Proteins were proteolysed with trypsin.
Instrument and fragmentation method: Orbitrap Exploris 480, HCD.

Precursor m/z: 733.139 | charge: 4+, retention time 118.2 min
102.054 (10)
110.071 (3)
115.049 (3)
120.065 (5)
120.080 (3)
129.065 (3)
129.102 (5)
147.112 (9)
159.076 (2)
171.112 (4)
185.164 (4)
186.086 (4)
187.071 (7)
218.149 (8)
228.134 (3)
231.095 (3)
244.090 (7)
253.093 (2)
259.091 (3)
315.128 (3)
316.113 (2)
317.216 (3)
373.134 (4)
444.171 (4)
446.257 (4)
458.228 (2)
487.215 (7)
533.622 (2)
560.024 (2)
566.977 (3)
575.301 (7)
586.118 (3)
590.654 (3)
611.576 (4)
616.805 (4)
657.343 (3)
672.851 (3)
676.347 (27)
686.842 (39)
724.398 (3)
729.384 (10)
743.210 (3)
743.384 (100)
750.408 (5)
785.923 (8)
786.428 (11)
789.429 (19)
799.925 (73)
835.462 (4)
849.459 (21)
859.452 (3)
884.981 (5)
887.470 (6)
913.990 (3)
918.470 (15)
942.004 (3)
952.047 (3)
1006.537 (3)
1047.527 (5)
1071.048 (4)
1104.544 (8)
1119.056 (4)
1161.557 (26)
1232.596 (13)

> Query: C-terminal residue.
Lysine, symbol K.

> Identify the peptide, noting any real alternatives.
VSVHDIVHPTTGELLVAGGEEITEEVAK
Probability: 0.90

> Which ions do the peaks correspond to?
147.112: y1; 218.149: y2; 317.216: y3; 446.257: y4; 575.301: y5; 676.347: y6; 789.429: y7; 918.470: y8; 1047.527: y9; 1104.544: y10; 1161.557: y11; 1232.596: y12; 616.805: y12++; 750.408: b7; 887.470: b8; 686.842: b13++; 458.228: b13+++; 743.384: b14++; 799.925: b15++; 533.622: b15+++; 849.459: b16++; 884.981: b17++; 942.004: b19++; 1006.537: b20++; 1071.048: b21++; 129.102: y1-H2O; 115.049: int(GG); 129.065: int(AG); 159.076: int(TG); 171.112: int(VA); 186.086: int(AGG); 187.071: int(GE); 228.134: int(VAG); 231.095: int(TE); 244.090: int(GGE); 253.093: int(HD); 259.091: int(EE); 315.128: int(AGGE); 316.113: int(GEE); 373.134: int(GGEE); 102.054: immonium E; 110.071: immonium H

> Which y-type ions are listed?
y1, y2, y3, y4, y5, y6, y7, y8, y9, y10, y11 and y12.

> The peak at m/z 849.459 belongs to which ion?
The ion b16++ accounts for m/z 849.459: the first 16 residues (VSVHDIVHPTTGELLV), charge 2+.